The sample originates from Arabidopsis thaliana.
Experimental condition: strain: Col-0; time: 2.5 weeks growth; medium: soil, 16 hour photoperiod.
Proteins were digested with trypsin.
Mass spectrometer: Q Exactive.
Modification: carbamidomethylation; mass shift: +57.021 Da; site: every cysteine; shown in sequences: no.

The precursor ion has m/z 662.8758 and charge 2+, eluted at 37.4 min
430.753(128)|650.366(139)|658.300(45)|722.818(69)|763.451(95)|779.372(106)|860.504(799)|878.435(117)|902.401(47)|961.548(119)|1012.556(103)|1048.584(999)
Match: YLSTPLFQSIR
Probability correct: 0.90
Lower-ranked matches: n/a
PTMs: none
Cleavages seen: 5 of 10
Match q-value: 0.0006
Precursor neutral mass: 1323.737 Da
Peak assignments: y7 2+ = 430.753 | y5 = 650.366 | y6 = 763.451 | y7 = 860.504 | y8 = 961.548 | y9 = 1048.584